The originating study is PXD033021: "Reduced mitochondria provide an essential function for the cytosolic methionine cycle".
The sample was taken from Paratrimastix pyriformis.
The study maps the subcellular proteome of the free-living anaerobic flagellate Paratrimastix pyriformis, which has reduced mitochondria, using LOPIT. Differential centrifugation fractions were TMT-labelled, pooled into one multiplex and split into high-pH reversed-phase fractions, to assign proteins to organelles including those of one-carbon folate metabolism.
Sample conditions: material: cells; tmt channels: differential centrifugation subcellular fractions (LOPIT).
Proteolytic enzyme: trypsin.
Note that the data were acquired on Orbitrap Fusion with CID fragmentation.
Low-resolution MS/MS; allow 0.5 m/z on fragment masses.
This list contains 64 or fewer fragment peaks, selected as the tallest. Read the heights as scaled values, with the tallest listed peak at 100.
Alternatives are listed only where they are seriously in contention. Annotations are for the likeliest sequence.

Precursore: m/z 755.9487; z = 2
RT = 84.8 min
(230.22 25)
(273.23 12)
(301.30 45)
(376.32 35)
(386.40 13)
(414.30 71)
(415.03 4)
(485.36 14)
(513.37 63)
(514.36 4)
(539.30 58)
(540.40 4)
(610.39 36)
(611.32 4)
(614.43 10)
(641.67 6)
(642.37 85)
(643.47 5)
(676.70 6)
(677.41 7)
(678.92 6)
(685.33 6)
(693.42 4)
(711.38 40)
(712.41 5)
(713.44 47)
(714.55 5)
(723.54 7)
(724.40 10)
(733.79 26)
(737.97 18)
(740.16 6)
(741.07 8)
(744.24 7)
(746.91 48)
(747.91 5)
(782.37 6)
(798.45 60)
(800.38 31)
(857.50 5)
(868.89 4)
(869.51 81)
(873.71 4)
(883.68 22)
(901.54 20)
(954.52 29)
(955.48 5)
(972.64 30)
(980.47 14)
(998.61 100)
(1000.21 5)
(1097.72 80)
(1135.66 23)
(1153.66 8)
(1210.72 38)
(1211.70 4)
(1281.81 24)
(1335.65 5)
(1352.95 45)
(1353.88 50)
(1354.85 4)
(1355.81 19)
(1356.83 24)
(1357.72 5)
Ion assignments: 998.61 is y7, 642.37 is b4, 869.51 is y6, 1097.72 is y8, 414.30 is b2, 513.37 is b3, 798.45 is y5, 539.30 is y2, 746.91 is precursor-H2O^2, 713.44 is b5, 301.30 is b1, 711.38 is y4, 1210.72 is y9, 610.39 is y3, 376.32 is y1, 800.38 is b6, 972.64 is b8, 954.52 is b8-H2O, 1135.66 is b9, 901.54 is b7, 980.47 is y7-H2O, 485.36 is a3, 386.40 is a2, 273.23 is a1, 614.43 is a4, 782.37 is b6-H2O, 955.48 is b8-H2O iso1, 712.41 is y4 iso1, 714.55 is b5 iso1, 643.47 is b4 iso1, 540.40 is y2 iso1, 514.36 is b3 iso1, 1211.70 is y9 iso1, 611.32 is y3 iso1, 693.42 is y4-H2O
Ranked matches: {"[TMT6plex]-ALVEASTAYK[TMT6plex]": 0.99}
PTMs: a TMT 6/10/11-plex tag on the N-terminus and a TMT 6/10/11-plex tag on K10
Molecular formula: C63[13C]8H117N13[15N]2O20
Precursor mass error: +1.3 ppm
Share of listed intensity explained: 75%
Bond coverage: 9 of 9
Observed mass: 1509.883 Da
Termini: one end was not made by the enzyme
Order taken from the database: none